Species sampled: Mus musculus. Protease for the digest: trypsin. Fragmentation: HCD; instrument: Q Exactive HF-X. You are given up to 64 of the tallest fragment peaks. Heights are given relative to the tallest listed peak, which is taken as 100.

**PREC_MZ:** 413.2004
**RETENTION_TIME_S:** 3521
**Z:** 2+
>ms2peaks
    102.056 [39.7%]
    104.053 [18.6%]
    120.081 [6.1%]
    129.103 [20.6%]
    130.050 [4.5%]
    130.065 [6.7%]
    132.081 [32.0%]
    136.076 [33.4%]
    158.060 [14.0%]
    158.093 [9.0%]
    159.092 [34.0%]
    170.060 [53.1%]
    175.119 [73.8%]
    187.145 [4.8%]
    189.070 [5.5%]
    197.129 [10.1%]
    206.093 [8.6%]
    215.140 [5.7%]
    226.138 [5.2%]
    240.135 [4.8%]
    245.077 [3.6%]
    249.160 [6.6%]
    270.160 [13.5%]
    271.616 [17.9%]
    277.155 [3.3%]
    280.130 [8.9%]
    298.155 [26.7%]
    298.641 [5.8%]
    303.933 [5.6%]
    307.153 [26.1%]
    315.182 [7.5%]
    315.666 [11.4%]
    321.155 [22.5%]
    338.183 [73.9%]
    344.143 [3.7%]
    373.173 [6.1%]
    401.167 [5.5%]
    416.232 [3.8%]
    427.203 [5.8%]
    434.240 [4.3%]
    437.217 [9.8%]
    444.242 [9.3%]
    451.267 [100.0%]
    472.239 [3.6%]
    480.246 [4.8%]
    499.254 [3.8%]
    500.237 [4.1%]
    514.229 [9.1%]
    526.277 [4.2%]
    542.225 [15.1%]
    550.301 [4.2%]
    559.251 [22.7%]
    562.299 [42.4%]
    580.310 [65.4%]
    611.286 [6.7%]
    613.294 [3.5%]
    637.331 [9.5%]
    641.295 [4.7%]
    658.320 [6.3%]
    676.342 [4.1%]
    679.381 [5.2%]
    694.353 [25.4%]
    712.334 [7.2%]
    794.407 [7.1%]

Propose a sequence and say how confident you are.
MGSIFDR
Est. probability: 0.99

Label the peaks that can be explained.
| m/z | ion |
|---|---|
| 175.119 | y1 |
| 694.353 | y6 |
| 104.053 | M immonium |
| 437.217 | y3 |
| 637.331 | y5 |
| 158.093 | y1-17 |
| 120.081 | F immonium |
| 189.070 | b2 |
| 550.301 | y4 |
| 676.342 | y6-18 |
Likely co-fragmented peptide: WKEDVELYR, 3+, precursor 413.21. Ions: b2 315.182, y2 338.183, y3 451.267, b4 559.251, y4 580.310, b5 658.320, y5 679.381, y6 794.407